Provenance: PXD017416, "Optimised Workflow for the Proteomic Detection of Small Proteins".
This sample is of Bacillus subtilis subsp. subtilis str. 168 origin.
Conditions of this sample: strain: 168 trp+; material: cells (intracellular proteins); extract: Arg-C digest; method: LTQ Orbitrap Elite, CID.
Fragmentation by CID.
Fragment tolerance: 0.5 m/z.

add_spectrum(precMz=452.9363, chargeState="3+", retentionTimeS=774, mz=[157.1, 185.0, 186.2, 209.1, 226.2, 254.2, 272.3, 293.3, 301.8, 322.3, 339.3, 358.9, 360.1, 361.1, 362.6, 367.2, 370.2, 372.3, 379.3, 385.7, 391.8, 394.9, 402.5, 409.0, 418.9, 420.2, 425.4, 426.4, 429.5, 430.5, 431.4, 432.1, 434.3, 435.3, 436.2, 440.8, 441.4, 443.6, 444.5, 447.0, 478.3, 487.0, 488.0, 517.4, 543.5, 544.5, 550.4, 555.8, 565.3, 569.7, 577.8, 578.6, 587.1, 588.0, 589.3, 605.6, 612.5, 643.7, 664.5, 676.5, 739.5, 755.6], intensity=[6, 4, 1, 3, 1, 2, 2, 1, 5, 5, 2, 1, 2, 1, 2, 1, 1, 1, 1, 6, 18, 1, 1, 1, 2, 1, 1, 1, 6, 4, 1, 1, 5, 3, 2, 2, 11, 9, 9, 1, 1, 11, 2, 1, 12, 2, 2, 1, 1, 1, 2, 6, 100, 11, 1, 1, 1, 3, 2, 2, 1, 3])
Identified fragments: y5 2+ at 301.8, y8 2+ +IKE at 487.0, y9 2+ +L at 543.5, y10 2+ +S at 587.1, y10 3+ at 391.8, y11 2+ +L at 643.7, b2 +AL at 185.0, b7 at 755.6
What it could be:
#1 ALSLIKENGQKR, 99%
Mods: none
Formula: C58H105N19O18
Error: -1.1 ppm
Bonds covered: 5 of 11
Protein match: Cyclic di-AMP receptor A (darA, P37538)
Taxon: Bacillus subtilis
Residues the ladder does not order: I5-E7, N8-R12